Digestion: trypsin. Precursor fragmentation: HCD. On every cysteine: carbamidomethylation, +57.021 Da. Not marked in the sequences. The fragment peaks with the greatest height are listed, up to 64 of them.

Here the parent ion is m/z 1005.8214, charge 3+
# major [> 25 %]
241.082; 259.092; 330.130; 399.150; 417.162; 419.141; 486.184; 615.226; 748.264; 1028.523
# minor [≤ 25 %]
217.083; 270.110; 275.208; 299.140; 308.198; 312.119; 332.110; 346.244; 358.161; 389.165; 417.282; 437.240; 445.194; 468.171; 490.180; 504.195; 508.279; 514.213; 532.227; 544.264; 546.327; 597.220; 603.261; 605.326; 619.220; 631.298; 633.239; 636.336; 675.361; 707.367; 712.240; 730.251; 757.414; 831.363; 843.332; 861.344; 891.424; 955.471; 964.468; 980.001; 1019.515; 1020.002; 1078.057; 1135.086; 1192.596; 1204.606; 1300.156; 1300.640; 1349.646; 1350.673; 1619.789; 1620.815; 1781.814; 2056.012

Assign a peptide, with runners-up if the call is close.
(+42.01)-SEASSEDLVPPLEAGAAPYREEEEAAKK (99%)

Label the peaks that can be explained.
217.083 -> internal SE, 241.082 -> b2-H2O, 259.092 -> b2, 275.208 -> y2, 308.198 -> internal PPL, 312.119 -> b3-H2O, 330.130 -> b3, 332.110 -> internal SED, 346.244 -> y3, 358.161 -> internal EDL, 389.165 -> a4, 399.150 -> b4-H2O, 417.162 -> b4, 417.282 -> y4, 419.141 -> internal SSED, 437.240 -> internal PPLE, 445.194 -> internal SEDL, 486.184 -> b5-H2O, 504.195 -> b5, 508.279 -> internal PPLEA, 546.327 -> y5, 615.226 -> b6-H2O, 633.239 -> b6, 675.361 -> y6, 730.251 -> b7-H2O, 748.264 -> b7, 843.332 -> b8-H2O, 861.344 -> b8, 980.001 -> y18^2+, 1019.515 -> y19-H2O^2+, 1020.002 -> y19-NH3^2+, 1028.523 -> y19^2+, 1078.057 -> y20^2+, 1300.156 -> y24^2+, 1619.789 -> y15, 2056.012 -> y19

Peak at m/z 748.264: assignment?
What appears at m/z 748.264 is b7, namely the first 7 residues (SEASSED), charge 1+.

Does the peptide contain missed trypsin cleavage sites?
2 (after R20 and K27).